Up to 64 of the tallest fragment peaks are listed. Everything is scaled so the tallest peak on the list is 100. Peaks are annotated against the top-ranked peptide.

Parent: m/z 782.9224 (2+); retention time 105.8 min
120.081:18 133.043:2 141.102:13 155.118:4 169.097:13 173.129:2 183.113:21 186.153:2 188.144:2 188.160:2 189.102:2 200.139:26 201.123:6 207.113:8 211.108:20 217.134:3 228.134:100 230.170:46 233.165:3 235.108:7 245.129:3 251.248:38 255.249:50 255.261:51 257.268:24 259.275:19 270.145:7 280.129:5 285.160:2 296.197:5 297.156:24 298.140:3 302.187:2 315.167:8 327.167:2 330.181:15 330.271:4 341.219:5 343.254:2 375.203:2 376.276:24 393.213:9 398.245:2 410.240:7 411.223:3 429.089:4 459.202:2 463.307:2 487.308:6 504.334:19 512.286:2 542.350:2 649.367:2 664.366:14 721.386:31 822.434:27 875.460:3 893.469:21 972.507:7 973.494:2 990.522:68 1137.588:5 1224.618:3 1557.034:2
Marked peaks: 120.081 (imm F), 133.043 (imm C(cam)), 141.102 (int PA-CO), 169.097 (int PA), 173.129 (int IS-CO), 183.113 (int IS-H2O), 200.139 (a2), 201.123 (int IS), 207.113 (int SF-CO), 211.108 (b2-NH3), 217.134 (int FP-CO), 228.134 (b2), 230.170 (intact tag), 235.108 (int SF), 245.129 (int FP), 270.145 (int PAT), 297.156 (int NIS-H2O), 315.167 (int NIS), 327.167 (int PATG), 341.219 (b3), 376.276 (y1), 410.240 (b4-H2O), 411.223 (b4-NH3), 487.308 (y2-NH3), 504.334 (y2), 664.366 (y3), 721.386 (y4), 822.434 (y5), 875.460 (y6-H2O), 893.469 (y6), 972.507 (y7-H2O), 973.494 (y7-NH3), 990.522 (y7), 1137.588 (y8), 1224.618 (y9)
Peptide candidates:
1. LNISFPATGC[Carbamidomethyl]QK[TMT6plex]	99%
Chemical formula: C66[13C]4H114N17[15N]O20S
Theoretical neutral mass: 1563.8282 Da
Mass error: +1.3 ppm
Intensity explained: 69%
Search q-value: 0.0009
Source protein: 40S ribosomal protein S6 (A0A3Q2FT16)
Neutral mass: 1563.830 Da

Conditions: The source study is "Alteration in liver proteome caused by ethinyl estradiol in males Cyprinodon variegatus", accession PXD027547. Sample source (organism): Cyprinodon variegatus. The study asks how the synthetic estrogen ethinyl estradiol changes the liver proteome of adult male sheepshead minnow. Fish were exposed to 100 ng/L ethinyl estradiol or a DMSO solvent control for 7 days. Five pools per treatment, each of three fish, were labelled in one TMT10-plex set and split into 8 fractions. Recorded for this sample: run type: fraction series; material: liver; sex: male; TMT mix: 5 ethinyl estradiol 100 ng/L pools and 5 solvent control (DMSO) pools; time: 7 days exposure. Proteins were digested with trypsin. The measurements were made on LTQ Orbitrap Elite.